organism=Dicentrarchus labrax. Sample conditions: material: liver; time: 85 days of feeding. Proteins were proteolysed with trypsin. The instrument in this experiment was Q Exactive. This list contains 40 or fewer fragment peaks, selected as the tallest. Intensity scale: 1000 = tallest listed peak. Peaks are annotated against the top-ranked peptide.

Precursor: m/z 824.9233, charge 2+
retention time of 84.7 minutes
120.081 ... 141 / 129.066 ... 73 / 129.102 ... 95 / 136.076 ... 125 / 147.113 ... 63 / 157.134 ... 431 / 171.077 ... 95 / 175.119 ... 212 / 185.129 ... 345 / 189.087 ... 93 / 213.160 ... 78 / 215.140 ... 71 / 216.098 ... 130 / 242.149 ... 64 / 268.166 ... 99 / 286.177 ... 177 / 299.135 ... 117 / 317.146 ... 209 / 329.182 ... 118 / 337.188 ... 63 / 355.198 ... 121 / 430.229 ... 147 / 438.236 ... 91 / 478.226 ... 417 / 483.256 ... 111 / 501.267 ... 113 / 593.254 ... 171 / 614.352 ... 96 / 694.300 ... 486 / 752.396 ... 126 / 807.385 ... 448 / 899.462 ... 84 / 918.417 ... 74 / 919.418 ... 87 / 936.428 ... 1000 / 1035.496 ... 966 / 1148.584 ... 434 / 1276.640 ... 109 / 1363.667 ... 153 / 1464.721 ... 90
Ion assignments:
| m/z | ion |
|---|---|
| 157.134 | a2 |
| 171.077 | int(TS-H2O) |
| 175.119 | y1 |
| 185.129 | b2 |
| 189.087 | int(TS) |
| 213.160 | int(LV) |
| 215.140 | int(IT) |
| 216.098 | int(SQ) |
| 242.149 | int(QL) |
| 268.166 | b3-H2O |
| 286.177 | b3 |
| 299.135 | int(TSQ-H2O) |
| 317.146 | int(TSQ) |
| 329.182 | int(SQL) |
| 355.198 | b4-H2O |
| 430.229 | int(ITSQ) |
| 478.226 | y4 |
| 483.256 | b5-H2O |
| 501.267 | b5 |
| 593.254 | y5 |
| 614.352 | b6 |
| 694.300 | y6 |
| 807.385 | y7 |
| 918.417 | y8-H2O |
| 936.428 | y8 |
| 1035.496 | y9 |
| 1148.584 | y10 |
| 1276.640 | y11 |
| 1363.667 | y12 |
| 1464.721 | y13 |
Best match: AITSQLVEITDSSER (secure)
PTMs: none
Chemical formula: C68H117N19O28
Calculated monoisotopic mass: 1647.8315 Da
Intensity explained: 88%
Backbone bonds with an ion: 11 of 14
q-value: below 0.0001
Observed mass: 1647.832 Da